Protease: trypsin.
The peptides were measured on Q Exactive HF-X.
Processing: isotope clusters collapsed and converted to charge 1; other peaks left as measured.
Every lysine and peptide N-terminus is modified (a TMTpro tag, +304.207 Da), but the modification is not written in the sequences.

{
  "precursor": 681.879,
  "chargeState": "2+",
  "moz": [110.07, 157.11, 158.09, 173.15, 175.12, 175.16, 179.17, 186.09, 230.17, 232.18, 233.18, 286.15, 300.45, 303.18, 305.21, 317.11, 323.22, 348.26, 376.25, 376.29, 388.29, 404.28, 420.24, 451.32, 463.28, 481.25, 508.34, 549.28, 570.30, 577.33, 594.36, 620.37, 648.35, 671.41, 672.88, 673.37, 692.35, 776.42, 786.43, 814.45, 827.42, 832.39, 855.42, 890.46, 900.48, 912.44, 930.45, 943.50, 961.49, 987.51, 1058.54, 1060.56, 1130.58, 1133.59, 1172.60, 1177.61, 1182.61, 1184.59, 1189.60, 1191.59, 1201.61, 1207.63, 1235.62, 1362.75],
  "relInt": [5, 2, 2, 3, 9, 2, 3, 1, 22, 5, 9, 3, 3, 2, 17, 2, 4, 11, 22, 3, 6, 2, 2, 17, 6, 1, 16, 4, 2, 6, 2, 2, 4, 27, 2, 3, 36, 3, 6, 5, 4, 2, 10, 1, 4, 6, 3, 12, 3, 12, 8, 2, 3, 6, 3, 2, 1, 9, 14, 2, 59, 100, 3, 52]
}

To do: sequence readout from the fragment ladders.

For the precursor at m/z 681.879 in charge state 2+, the neutral mass is 1361.743 Da.

y series | from C-terminus | start H2O + H+ (19.018):
y1 451.32: +432.30 = K(+304.21)
y2 508.34: +57.02 = G
y3 671.41: +163.07 = Y
y4 786.43: +115.02 = D
y5 900.48: +114.05 = N
y6 987.51: +87.03 = S
Beyond the last y ion, up to the whole peptide (MH+): 375.24 = A with the terminal +304.21

Reading from the N-terminal end, the b series starts at a proton (1.007):
b1 376.25: +375.24 = A with the terminal +304.21
b2 463.28: +87.03 = S
b3 577.33: +114.05 = N
b4 692.35: +115.02 = D
b5 855.42: +163.07 = Y
b6 912.44: +57.02 = G
Delta (MH+ - H2O - last b): 432.30 = K(+304.21)

ASNDYGK matches; calculated mass 1361.744 Da.

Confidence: secure, 99%
What each peak is: 305.21 (cleaved tag); 317.11 (int(SND)); 348.26 (a1); 376.25 (b1); 451.32 (y1); 463.28 (b2); 508.34 (y2); 577.33 (b3); 671.41 (y3); 672.88 (parent-H2O(2+)); 673.37 (parent-NH3(2+)); 692.35 (b4); 786.43 (y4); 827.42 (a5); 855.42 (b5); 900.48 (y5); 912.44 (b6); 987.51 (y6); 1362.75 (parent)